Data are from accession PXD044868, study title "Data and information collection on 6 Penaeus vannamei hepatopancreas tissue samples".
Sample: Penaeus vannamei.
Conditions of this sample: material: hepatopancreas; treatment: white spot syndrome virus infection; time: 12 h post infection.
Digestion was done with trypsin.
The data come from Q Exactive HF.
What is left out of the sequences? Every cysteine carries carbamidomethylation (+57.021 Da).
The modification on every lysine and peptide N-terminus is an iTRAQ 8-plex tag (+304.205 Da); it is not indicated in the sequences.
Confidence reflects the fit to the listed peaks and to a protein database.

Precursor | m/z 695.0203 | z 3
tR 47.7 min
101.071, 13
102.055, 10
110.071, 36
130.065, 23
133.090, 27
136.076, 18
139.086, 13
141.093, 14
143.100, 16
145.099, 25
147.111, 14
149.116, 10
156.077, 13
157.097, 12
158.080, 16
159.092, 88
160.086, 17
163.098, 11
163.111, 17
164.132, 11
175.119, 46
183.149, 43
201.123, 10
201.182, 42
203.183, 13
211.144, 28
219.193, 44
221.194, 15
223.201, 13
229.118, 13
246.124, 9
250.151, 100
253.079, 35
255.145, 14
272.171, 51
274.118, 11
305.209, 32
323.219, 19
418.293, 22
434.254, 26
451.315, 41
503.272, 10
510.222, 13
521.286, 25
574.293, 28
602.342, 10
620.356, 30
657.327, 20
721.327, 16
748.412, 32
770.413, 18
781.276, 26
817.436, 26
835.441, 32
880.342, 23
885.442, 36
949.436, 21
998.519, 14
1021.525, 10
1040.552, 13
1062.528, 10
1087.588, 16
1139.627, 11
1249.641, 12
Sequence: ESVQSWLDLM(ox)SSQPR
Conf.: secure
PTMs: oxidation on M10
Precursor mass error: +1.5 ppm
Backbone bonds with an ion: 12 of 14
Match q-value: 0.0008
Organism: Penaeus vannamei
Residues whose order the peaks leave open: S11-Q13
Fragment matches:
101.071, 13 <imm Q>
102.055, 10 <imm E>
110.071, 36 <n/a>
130.065, 23 <n/a>
133.090, 27 <n/a>
136.076, 18 <n/a>
139.086, 13 <n/a>
141.093, 14 <n/a>
143.100, 16 <n/a>
145.099, 25 <n/a>
147.111, 14 <n/a>
149.116, 10 <n/a>
156.077, 13 <n/a>
157.097, 12 <n/a>
158.080, 16 <n/a>
159.092, 88 <imm W>
160.086, 17 <n/a>
163.098, 11 <n/a>
163.111, 17 <n/a>
164.132, 11 <n/a>
175.119, 46 <y1>
183.149, 43 <n/a>
201.123, 10 <n/a>
201.182, 42 <n/a>
203.183, 13 <n/a>
211.144, 28 <n/a>
219.193, 44 <n/a>
221.194, 15 <n/a>
223.201, 13 <n/a>
229.118, 13 <n/a>
246.124, 9 <n/a>
250.151, 100 <n/a>
253.079, 35 <n/a>
255.145, 14 <y2-NH3>
272.171, 51 <y2>
274.118, 11 <n/a>
305.209, 32 <whole tag>
323.219, 19 <n/a>
418.293, 22 <n/a>
434.254, 26 <b1>
451.315, 41 <n/a>
503.272, 10 <b2-H2O>
510.222, 13 <n/a>
521.286, 25 <b2>
574.293, 28 <y5>
602.342, 10 <b3-H2O>
620.356, 30 <b3>
657.327, 20 <y6-CH4SO>
721.327, 16 <y6>
748.412, 32 <b4>
770.413, 18 <y7-CH4SO>
781.276, 26 <n/a>
817.436, 26 <b5-H2O>
835.441, 32 <b5>
880.342, 23 <n/a>
885.442, 36 <y8-CH4SO>
949.436, 21 <y8>
998.519, 14 <y9-CH4SO>
1021.525, 10 <b6>
1040.552, 13 <n/a>
1062.528, 10 <y9>
1087.588, 16 <n/a>
1139.627, 11 <n/a>
1249.641, 12 <b8>